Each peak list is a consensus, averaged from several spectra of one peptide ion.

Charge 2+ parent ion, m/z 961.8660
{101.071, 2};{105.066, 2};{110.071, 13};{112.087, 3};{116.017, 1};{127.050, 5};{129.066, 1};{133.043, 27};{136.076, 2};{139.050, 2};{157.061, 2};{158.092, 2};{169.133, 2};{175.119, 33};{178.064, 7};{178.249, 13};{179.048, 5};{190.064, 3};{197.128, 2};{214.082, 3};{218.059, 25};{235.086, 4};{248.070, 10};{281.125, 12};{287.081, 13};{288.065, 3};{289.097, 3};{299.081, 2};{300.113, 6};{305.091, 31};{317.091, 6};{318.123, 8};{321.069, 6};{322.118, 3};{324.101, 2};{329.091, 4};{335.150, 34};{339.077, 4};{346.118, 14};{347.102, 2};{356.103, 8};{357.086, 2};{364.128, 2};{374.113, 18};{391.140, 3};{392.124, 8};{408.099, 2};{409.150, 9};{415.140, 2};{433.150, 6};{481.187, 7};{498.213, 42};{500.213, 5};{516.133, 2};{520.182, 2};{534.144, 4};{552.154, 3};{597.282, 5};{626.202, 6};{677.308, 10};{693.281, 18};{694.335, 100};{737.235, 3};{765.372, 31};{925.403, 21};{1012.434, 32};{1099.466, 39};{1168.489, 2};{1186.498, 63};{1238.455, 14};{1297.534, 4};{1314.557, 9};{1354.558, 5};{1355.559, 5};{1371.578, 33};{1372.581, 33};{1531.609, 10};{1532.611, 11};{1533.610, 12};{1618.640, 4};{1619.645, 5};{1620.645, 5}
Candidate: C(cam)GSSC(cam)GQSSSC(cam)APVYC(cam)R (99%)
Elemental formula: C72H115N25O29S4
Matched intensity: 81%
Bonds covered: 15 of 16
Peak assignments:
imm Q	101.071
imm R-NH3	112.087
a1+	133.043
imm Y	136.076
y1-NH3+	158.092
int. PV-CO	169.133
y1+	175.119
a2+	190.064
int. PV	197.128
b2+	218.059
int. SC(cam)	248.070
b3-H2O+	287.081
b3+	305.091
y2-NH3+	318.123
int. YC(cam)	324.101
y2+	335.150
int. C(cam)GQ	346.118
a4+	364.128
b4-H2O+	374.113
b4+	392.124
int. SC(cam)GQ	433.150
y3-NH3+	481.187
y3+	498.213
b5-H2O+	534.144
b5+	552.154
y4+	597.282
y5-NH3+	677.308
y5+	694.335
b7+	737.235
y6+	765.372
y7+	925.403
y8+	1012.434
y9+	1099.466
y10-H2O+	1168.489
y10+	1186.498
y11-NH3+	1297.534
y11+	1314.557
y12-NH3+	1354.558
y12-NH3+ isotope	1355.559
y12+	1371.578
y12+ isotope	1372.581
y13+	1531.609
y13+ isotope	1532.611
y13+ 2nd isotope	1533.610
y14+	1618.640
y14+ isotope	1619.645
y14+ 2nd isotope	1620.645

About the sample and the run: Taxon: Homo sapiens. The experiment used HCD for fragmentation.